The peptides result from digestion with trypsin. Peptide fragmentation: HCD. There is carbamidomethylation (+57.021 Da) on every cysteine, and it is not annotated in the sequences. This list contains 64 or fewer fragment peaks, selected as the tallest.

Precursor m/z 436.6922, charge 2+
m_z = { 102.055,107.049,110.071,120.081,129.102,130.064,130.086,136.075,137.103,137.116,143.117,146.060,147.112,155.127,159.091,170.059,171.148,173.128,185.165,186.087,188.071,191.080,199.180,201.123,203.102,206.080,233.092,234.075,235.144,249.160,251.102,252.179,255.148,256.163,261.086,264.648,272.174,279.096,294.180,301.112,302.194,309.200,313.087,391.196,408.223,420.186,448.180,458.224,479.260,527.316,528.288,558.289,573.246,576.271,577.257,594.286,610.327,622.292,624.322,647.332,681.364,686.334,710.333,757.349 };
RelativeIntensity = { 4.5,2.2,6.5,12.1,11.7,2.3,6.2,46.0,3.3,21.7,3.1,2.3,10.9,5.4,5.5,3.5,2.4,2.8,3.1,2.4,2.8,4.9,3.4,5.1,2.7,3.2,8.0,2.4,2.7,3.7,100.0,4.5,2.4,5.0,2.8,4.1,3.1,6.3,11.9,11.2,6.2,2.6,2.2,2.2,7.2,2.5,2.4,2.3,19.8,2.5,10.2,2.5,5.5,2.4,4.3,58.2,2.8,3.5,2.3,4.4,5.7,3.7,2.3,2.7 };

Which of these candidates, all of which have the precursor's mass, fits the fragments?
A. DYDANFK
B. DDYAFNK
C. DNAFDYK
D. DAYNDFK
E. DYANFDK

The answer is A.

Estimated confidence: confident
Assigned peaks: 147.112 (y1); 294.180 (y2); 408.223 (y3); 479.260 (y4); 594.286 (y5); 757.349 (y6); 279.096 (b2); 129.102 (y1-H2O); 130.086 (y1-NH3); 391.196 (y3-NH3); 576.271 (y5-H2O); 577.257 (y5-NH3); 261.086 (b2-H2O); 251.102 (a2); 186.087 (internal AN); 301.112 (internal DAN); 448.180 (internal DANF); 120.081 (immonium F); 136.075 (immonium Y)